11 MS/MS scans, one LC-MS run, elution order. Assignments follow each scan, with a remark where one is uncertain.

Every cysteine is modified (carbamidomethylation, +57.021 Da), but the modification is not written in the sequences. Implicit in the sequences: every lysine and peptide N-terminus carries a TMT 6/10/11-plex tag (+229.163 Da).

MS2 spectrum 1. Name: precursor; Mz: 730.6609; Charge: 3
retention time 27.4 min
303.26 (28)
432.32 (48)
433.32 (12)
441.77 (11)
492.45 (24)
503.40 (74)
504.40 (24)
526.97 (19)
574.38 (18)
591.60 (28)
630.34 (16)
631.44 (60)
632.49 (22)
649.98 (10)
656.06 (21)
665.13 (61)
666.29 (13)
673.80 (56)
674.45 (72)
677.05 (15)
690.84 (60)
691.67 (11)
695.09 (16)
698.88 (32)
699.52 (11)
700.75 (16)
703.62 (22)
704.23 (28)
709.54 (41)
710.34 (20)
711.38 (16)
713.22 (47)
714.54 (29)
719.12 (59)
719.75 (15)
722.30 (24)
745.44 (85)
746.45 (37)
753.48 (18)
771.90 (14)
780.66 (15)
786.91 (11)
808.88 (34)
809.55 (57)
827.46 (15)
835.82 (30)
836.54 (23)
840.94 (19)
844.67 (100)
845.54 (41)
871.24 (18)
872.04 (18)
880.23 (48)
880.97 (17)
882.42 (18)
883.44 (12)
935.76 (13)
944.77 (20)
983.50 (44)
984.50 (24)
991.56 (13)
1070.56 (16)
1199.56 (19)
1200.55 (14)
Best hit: M[+31.9898]AGTMETSEM[+15.9949]VNGAAEQR, 60%; or MAGTM[+31.9898]ETSEM[+15.9949]VNGAAEQR, 25%; or something unlisted, 15%
Localization is not certain.
Matched peaks, taking the likeliest candidate: 303.26 -> y2, 432.32 -> y3, 503.40 -> y4, 574.38 -> y5, 631.44 -> y6, 745.44 -> y7, 991.56 -> y9, 719.75 -> y13++, 753.48 -> b5, 882.42 -> b6, 983.50 -> b7, 1070.56 -> b8, 1199.56 -> b9, 673.80 -> b10++, 780.66 -> b12++, 808.88 -> b13++, 844.67 -> b14++, 880.23 -> b15++, 944.77 -> b16++, 827.46 -> y8-NH3, 665.13 -> b10-H2O++, 714.54 -> b11-H2O++, 433.32 -> y3 isotope, 504.40 -> y4 isotope, 632.49 -> y6 isotope, 746.45 -> y7 isotope, 883.44 -> b6 isotope, 984.50 -> b7 isotope, 1200.55 -> b9 isotope

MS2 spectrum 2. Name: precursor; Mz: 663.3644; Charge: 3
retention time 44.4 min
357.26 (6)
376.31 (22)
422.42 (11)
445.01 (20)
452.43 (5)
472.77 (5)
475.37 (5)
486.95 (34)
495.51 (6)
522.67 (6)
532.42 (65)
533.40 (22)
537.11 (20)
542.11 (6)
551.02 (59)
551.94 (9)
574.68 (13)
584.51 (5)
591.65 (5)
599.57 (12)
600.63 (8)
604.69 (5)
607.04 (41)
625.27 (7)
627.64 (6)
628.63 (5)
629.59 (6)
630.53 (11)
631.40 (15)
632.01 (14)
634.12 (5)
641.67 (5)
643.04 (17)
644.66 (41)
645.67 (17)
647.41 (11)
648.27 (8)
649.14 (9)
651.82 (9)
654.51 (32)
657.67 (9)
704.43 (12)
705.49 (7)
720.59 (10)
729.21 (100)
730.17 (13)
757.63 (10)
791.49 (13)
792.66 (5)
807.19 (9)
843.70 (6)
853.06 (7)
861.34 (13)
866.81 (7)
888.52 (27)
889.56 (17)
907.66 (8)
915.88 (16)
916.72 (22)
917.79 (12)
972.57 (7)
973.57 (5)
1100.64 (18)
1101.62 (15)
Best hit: RQLSEEQPSGN[+0.9840]GVK, 99%
Modified residues: deamidation on N11 | Bond coverage: 9 of 13 | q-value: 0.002 | Order taken from the database: R1-E5
Matched peaks: 376.31 -> y1, 475.37 -> y2, 532.42 -> y3, 647.41 -> y4, 704.43 -> y5, 791.49 -> y6, 888.52 -> y7, 445.01 -> y7++, 422.42 -> b5++, 972.57 -> b6, 486.95 -> b6++, 1100.64 -> b7, 551.02 -> b7++, 599.57 -> b8++, 643.04 -> b9++, 729.21 -> b11++, 757.63 -> b12++, 807.19 -> b13++, 657.67 -> parent-H2O+++, 533.40 -> y3 isotope, 792.66 -> y6 isotope, 889.56 -> y7 isotope, 973.57 -> b6 isotope, 1101.62 -> b7 isotope

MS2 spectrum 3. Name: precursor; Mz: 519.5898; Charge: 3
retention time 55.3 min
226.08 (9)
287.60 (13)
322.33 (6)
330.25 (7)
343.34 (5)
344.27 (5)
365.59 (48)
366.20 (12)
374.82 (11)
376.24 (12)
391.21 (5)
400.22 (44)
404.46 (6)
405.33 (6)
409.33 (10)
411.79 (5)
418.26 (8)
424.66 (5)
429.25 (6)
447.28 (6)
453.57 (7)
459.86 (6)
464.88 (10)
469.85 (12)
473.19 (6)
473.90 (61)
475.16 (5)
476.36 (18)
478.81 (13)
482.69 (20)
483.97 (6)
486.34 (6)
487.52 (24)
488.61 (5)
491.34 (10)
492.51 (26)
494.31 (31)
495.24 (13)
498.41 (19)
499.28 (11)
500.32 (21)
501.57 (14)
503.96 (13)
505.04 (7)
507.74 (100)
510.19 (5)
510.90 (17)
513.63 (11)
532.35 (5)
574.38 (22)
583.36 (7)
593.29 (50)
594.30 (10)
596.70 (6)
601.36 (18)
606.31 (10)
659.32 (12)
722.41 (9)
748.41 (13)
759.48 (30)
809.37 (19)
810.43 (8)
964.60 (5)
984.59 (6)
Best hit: QAATM[+15.9949]SEVEW[+3.9949]R, 85%; or something unlisted, 15%
Modified residues: oxidation on M5 and oxidation to kynurenine on W10 | Bond coverage: 7 of 10 | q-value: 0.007 | Order taken from the database: Q1-A2, E9-R11
Matched peaks: 494.31 -> y3, 593.29 -> y4, 722.41 -> y5, 809.37 -> y6, 405.33 -> y6++, 478.81 -> y7++, 429.25 -> b2, 500.32 -> b3, 601.36 -> b4, 748.41 -> b5, 374.82 -> b5++, 418.26 -> b6++, 964.60 -> b7, 482.69 -> b7++, 532.35 -> b8++, 469.85 -> y7-H2O++, 583.36 -> b4-H2O, 365.59 -> b5-H2O++, 409.33 -> b6-H2O++, 473.90 -> b7-H2O++, 330.25 -> a1, 513.63 -> parent-H2O+++, 495.24 -> y3 isotope, 594.30 -> y4 isotope, 810.43 -> y6 isotope

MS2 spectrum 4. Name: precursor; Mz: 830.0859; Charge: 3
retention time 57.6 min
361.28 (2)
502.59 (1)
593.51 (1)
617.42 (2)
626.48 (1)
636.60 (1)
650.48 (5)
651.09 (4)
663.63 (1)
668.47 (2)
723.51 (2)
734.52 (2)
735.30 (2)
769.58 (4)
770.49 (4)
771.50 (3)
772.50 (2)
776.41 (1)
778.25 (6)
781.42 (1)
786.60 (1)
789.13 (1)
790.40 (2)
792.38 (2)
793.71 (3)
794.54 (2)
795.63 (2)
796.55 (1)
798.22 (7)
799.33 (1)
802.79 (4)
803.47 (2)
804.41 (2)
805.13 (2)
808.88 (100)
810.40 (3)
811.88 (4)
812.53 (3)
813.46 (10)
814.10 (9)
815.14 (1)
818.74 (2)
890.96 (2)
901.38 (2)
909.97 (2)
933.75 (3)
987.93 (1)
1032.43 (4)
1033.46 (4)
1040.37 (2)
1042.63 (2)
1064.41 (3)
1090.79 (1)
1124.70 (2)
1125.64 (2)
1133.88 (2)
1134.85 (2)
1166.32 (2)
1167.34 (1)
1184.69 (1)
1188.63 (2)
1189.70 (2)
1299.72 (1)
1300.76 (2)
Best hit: unidentified

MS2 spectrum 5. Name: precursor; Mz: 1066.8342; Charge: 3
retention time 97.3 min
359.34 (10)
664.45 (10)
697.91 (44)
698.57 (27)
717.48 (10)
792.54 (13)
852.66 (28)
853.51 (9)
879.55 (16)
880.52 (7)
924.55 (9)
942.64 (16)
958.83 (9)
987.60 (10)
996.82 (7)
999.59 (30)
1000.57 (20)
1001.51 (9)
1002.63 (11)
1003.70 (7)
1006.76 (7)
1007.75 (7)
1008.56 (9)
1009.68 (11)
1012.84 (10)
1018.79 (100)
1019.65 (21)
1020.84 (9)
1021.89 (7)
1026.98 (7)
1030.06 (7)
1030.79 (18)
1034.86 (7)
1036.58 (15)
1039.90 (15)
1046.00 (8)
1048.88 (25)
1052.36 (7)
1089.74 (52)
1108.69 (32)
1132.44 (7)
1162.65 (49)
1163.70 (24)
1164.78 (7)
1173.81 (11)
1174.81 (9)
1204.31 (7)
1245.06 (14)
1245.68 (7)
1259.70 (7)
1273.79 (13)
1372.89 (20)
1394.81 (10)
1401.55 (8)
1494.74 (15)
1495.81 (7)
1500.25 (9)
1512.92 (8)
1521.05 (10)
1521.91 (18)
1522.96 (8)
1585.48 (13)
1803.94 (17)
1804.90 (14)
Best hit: STFVQSPADACTPPDTSSASEDEGSLRR isolated at M+1, 90%
Modified residues: only the fixed ones | Bond coverage: 9 of 27 | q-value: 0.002 | Order taken from the database: S1-V4, P7-D9, A10-T12, P13-D15, T16-S17, A19-D22, E23-R28
Matched peaks: 717.48 -> y6, 359.34 -> y6++, 1394.81 -> y13, 697.91 -> y13++, 852.66 -> y16++, 1018.79 -> y19++, 664.45 -> b4, 792.54 -> b5, 879.55 -> b6, 1162.65 -> b9, 1494.74 -> b12, 1803.94 -> b15, 996.82 -> b17++, 1039.90 -> b18++, 1009.68 -> y19-H2O++, 987.60 -> b17-H2O++, 880.52 -> b6 isotope, 1163.70 -> b9 isotope, 1495.81 -> b12 isotope

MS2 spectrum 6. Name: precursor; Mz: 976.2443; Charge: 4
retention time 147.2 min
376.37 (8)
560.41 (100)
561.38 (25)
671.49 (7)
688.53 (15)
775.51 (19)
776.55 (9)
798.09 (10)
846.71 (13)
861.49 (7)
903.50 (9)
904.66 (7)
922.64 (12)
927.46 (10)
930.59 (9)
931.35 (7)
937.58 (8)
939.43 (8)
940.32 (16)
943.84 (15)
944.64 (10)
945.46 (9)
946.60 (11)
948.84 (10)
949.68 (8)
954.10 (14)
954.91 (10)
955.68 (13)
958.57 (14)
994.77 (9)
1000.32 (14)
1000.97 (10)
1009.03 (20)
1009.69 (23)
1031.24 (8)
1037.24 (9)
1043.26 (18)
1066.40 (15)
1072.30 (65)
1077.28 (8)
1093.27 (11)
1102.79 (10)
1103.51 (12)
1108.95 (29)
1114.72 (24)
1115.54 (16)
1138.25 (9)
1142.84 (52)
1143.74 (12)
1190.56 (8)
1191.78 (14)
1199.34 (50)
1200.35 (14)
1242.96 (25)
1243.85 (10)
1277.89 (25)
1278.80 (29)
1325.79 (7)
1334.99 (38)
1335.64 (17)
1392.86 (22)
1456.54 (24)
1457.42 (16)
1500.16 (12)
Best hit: EMP[+15.9949]GSNIESSPEVEERPAVLSALDQSQSQPSK isolated at M+1, 85%; or EM[+15.9949]PGSNIESSPEVEERPAVLSALDQSQSQPSK isolated at M+1, 10%
Localization is not certain.
Modified residues: oxidation on P3 | Bond coverage: 15 of 31 | Order taken from the database: E1-M2, P3-N6, I7-E8, S9-R16, P17-A18, A22-L23, D24-Q25, P30-S31
Matched peaks, taking the likeliest candidate: 376.37 -> y1, 560.41 -> y3, 688.53 -> y4, 775.51 -> y5, 903.50 -> y6, 1138.25 -> y30+++, 861.49 -> b6, 1103.51 -> b8, 1009.03 -> b16++, 1093.27 -> b18++, 1142.84 -> b19++, 1199.34 -> b20++, 1242.96 -> b21++, 1334.99 -> b23++, 1456.54 -> b25++, 1500.16 -> b26++, 671.49 -> y4-NH3, 1325.79 -> b23-H2O++, 946.60 -> a7, 561.38 -> y3 isotope, 776.55 -> y5 isotope

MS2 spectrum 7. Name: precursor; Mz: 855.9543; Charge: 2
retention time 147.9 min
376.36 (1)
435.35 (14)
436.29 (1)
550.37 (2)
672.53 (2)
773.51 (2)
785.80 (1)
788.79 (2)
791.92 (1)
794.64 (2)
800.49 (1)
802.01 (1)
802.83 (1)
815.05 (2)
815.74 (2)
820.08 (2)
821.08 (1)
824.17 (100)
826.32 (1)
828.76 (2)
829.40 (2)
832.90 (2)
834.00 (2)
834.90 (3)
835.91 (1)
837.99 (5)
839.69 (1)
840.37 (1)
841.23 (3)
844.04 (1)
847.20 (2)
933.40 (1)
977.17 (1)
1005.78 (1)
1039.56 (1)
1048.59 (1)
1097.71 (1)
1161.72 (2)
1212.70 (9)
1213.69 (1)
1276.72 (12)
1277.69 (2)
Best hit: GGNTLTGM[+15.9949]ALN[+0.9840]FIR, 70%; or something unlisted, 30%
Matched peaks: 435.35 -> y3, 550.37 -> y4, 1161.72 -> b10, 1276.72 -> b11, 847.20 -> parent-H2O++, 436.29 -> y3 isotope, 1277.69 -> b11 isotope

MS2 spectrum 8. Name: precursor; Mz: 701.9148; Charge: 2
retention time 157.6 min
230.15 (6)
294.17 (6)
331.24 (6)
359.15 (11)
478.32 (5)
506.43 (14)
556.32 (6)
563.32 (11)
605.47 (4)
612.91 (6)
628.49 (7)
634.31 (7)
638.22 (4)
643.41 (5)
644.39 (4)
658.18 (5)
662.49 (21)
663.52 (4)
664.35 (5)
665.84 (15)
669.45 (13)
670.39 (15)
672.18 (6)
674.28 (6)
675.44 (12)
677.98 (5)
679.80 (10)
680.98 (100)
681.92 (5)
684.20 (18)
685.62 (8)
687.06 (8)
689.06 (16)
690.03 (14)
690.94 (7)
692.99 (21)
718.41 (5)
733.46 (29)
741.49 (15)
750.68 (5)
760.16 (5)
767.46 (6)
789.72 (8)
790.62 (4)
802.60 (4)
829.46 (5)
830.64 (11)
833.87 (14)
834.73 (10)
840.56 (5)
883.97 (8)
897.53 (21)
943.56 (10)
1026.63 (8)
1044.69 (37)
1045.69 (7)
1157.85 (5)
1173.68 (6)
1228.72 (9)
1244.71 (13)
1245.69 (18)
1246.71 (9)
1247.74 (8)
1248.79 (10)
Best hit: Q[+0.9840]FGVAPLTIAR, 98%
Modified residues: deamidation on Q1 | Bond coverage: 9 of 10 | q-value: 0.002 | Order taken from the database: T8-I9
Matched peaks: 670.39 -> y6, 741.49 -> y7, 840.56 -> y8, 897.53 -> y9, 1044.69 -> y10, 506.43 -> b2, 563.32 -> b3, 662.49 -> b4, 733.46 -> b5, 830.64 -> b6, 943.56 -> b7, 1157.85 -> b9, 1228.72 -> b10, 556.32 -> y5-NH3, 331.24 -> a1, 478.32 -> a2, 634.31 -> a4, 359.15 -> b1 or y3, 1026.63 -> b8-H2O or y10-H2O, 692.99 -> parent-H2O++, 663.52 -> b4 isotope, 1045.69 -> y10 isotope

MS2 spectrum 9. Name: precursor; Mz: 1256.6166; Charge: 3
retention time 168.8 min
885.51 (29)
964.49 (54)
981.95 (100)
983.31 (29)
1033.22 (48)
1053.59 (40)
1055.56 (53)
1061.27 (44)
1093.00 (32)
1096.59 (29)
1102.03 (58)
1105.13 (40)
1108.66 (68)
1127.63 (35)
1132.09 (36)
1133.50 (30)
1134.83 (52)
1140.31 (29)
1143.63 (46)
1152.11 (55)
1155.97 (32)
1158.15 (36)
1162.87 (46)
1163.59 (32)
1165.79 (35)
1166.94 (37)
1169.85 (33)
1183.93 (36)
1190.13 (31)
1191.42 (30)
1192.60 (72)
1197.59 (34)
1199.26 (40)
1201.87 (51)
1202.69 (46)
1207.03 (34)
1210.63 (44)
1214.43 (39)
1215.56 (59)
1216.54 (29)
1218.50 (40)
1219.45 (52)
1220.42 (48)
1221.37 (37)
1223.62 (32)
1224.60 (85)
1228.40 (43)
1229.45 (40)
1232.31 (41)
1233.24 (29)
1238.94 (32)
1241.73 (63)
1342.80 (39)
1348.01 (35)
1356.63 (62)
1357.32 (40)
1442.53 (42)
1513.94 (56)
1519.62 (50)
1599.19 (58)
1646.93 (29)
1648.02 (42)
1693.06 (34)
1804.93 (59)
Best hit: GGGGLGLGSGLSVGGSGFSAGSSQGGM[+15.9949]SFGSGGGSGSSVK isolated at M+1, 65%; or something unlisted, 35%
Matched peaks: 964.49 -> y9, 1108.66 -> y11, 1342.80 -> y13, 981.95 -> y20++, 1061.27 -> y22++, 1134.83 -> y23++, 1207.03 -> y25++, 1356.63 -> y29++, 1513.94 -> y33++, 885.51 -> b9, 1055.56 -> b11, 1241.73 -> b13, 1804.93 -> b20, 1646.93 -> b18 or b38++

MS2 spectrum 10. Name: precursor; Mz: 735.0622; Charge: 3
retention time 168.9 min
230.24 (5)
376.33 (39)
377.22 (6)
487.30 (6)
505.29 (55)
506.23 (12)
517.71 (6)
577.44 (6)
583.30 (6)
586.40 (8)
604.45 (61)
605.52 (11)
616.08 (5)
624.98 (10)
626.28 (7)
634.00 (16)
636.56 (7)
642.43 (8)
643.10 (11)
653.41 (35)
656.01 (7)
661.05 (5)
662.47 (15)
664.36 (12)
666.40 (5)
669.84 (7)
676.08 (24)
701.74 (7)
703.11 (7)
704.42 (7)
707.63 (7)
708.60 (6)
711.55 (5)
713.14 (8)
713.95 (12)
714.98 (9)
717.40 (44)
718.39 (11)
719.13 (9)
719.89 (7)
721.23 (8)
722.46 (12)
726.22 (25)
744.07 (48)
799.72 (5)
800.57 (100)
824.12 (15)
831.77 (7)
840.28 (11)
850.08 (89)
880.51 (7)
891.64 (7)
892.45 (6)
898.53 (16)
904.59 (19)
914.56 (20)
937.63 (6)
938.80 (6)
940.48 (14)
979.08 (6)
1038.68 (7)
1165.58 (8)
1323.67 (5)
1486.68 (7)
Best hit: P[+15.9949]VYDGGSMITGYIVEK, 50%; or PVYDGGSM[+15.9949]ITGYIVEK, 45%
Localization is not certain.
Matched peaks, taking the likeliest candidate: 376.33 -> y1, 505.29 -> y2, 604.45 -> y3, 717.40 -> y4, 880.51 -> y5, 937.63 -> y6, 1038.68 -> y7, 713.95 -> y11++, 1165.58 -> b9, 583.30 -> b9++, 634.00 -> b10++, 1323.67 -> b11, 662.47 -> b11++, 1486.68 -> b12, 744.07 -> b12++, 850.08 -> b14++, 914.56 -> b15++, 487.30 -> y2-H2O, 586.40 -> y3-H2O, 624.98 -> b10-H2O++, 653.41 -> b11-H2O++, 577.44 -> a3, 377.22 -> y1 isotope, 506.23 -> y2 isotope, 718.39 -> y4 isotope

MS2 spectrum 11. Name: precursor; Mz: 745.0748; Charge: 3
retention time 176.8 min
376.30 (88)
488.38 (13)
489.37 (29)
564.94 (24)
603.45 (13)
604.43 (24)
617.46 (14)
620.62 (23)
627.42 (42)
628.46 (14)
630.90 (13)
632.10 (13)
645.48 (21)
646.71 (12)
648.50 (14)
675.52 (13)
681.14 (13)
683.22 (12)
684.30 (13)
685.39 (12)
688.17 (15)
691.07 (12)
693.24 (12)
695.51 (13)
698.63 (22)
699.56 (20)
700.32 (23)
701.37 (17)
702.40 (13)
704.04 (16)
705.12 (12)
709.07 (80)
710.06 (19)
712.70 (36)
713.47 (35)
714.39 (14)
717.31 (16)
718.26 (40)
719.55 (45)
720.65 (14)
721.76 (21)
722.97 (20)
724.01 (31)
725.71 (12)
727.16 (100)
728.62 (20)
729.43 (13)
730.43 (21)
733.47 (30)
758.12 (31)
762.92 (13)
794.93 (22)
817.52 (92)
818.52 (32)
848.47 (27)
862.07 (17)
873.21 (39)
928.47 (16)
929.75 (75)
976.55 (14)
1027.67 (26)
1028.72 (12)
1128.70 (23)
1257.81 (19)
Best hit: LQGVW[+3.9949]PLTEQEDDLK, 90%
Modified residues: oxidation to kynurenine on W5 | Bond coverage: 10 of 14 | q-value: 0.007 | Order taken from the database: L1-V4, P6-L7
Matched peaks: 376.30 -> y1, 489.37 -> y2, 604.43 -> y3, 719.55 -> y4, 848.47 -> y5, 976.55 -> y6, 709.07 -> y10++, 627.42 -> b4, 817.52 -> b5, 1027.67 -> b7, 1128.70 -> b8, 564.94 -> b8++, 1257.81 -> b9, 758.12 -> b11++, 873.21 -> b13++, 929.75 -> b14++, 620.62 -> b9-H2O++, 628.46 -> b4 isotope, 720.65 -> y4 isotope, 818.52 -> b5 isotope, 1028.72 -> b7 isotope

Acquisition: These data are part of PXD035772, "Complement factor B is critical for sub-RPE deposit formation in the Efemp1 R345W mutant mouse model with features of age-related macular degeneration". Sampled organism(s): Mus musculus. Protein cleavage by trypsin. Acquisition: CID on Orbitrap Fusion Lumos. Fragment m/z values are accurate only to about 0.5.